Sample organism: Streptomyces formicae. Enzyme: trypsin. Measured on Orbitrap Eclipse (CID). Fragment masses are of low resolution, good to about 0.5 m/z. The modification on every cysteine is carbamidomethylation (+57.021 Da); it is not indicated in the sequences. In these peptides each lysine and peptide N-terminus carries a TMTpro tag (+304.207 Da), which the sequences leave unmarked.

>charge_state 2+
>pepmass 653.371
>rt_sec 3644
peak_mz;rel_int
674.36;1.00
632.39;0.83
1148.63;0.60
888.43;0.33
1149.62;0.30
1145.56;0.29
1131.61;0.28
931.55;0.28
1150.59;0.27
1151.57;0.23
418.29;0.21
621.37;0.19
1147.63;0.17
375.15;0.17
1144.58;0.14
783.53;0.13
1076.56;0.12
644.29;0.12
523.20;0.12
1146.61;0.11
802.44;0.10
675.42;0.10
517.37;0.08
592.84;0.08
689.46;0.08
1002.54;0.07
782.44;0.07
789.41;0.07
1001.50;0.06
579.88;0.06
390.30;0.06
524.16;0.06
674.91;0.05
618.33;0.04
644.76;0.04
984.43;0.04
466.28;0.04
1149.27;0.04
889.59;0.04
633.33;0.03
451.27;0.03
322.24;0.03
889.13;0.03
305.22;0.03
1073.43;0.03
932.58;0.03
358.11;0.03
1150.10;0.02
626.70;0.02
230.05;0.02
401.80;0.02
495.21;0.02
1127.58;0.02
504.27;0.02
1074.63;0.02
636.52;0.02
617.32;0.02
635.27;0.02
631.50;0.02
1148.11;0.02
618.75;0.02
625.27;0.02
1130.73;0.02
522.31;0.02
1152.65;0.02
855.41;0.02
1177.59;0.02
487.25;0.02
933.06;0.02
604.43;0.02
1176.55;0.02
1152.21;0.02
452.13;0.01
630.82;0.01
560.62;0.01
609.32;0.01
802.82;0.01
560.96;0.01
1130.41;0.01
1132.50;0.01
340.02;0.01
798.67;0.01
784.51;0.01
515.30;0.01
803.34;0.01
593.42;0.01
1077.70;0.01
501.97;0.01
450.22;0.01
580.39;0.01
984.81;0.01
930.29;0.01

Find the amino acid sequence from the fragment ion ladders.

A neutral mass of 1304.727 Da follows from the precursor at m/z 653.371 with charge 2+.

The y series goes from the C-terminus, and its starting value is water plus a proton (19.018):
y 375.15: +356.13 = an open gap
y 504.27: +129.12 = E
y 617.32: +113.05 = L/I
y 674.36: +57.04 = G
y 789.41: +115.05 = D
y 888.43: +99.02 = V
MH+ minus the last y ion: 417.30 = L/I with the terminal +304.21

b series, read from the N-terminus, starting from a proton (1.007):
b1 418.29: +417.28 = L/I with the terminal +304.21
b2 517.37: +99.08 = V
b3 632.39: +115.02 = D
b4 689.46: +57.07 = G
b5 802.44: +112.98 = L/I
b6 931.55: +129.11 = E
b7 1002.54: +70.99 = A
b8 1131.61: +129.07 = E
Delta (MH+ - H2O - last b): 156.11 = R

For the matched peptide, IVDGIEAER, the calculated mass is 1304.726 Da. Telling L from I takes more than these masses.

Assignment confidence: confident, 99%
Fragment matches: 358.11 is y3-NH3, 375.15 is y3, 390.30 is a1, 418.29 is b1, 504.27 is y4, 517.37 is b2, 617.32 is y5, 632.39 is b3, 633.33 is b3 13C, 644.29 is precursor-H2O++, 674.36 is y6, 689.46 is b4, 789.41 is y7, 802.44 is b5, 888.43 is y8, 931.55 is b6, 932.58 is b6 13C, 1002.54 is b7, 1131.61 is b8, 1132.50 is b8 13C